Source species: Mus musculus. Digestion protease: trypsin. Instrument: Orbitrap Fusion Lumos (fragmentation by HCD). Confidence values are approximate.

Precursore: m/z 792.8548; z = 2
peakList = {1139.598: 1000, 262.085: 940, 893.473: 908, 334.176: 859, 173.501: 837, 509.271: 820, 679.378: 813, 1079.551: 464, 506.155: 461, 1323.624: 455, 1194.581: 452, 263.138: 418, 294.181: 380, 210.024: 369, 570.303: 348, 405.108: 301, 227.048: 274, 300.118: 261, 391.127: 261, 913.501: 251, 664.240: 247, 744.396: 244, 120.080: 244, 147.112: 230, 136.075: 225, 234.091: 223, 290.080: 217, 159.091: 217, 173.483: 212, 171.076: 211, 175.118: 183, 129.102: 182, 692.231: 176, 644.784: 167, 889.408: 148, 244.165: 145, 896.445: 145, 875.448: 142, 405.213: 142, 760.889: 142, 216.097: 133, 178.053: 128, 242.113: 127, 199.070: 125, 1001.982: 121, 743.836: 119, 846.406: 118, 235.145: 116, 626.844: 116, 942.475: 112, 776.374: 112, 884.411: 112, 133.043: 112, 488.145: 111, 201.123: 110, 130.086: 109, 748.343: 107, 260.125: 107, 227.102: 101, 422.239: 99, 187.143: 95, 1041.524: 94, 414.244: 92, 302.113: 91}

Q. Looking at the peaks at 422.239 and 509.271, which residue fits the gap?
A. Peak-to-peak difference 87.032; matches serine (S), residue mass 87.032.

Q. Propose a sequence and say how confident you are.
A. TC[Carbamidomethyl]EDWVDGISQFK (99%)

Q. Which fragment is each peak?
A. 120.080 [imm(F)] | 129.102 [y1-H2O] | 130.086 [y1-NH3] | 133.043 [imm(C(cam))] | 147.112 [y1] | 159.091 [imm(W)] | 201.123 [internal-IS] | 216.097 [internal-SQ] | 234.091 [a2] | 262.085 [b2] | 290.080 [internal-C[Carbamidomethyl]E] | 294.181 [y2] | 302.113 [internal-DW] | 391.127 [b3] | 405.108 [internal-C[Carbamidomethyl]ED] | 405.213 [y3-NH3] | 422.239 [y3] | 488.145 [b4-H2O] | 506.155 [b4] | 509.271 [y4] | 664.240 [a5] | 679.378 [y6] | 692.231 [b5] | 893.473 [y8] | 1079.551 [y9] | 1194.581 [y10] | 1323.624 [y11]

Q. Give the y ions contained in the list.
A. y1, y2, y3, y4, y6, y8, y9, y10 and y11.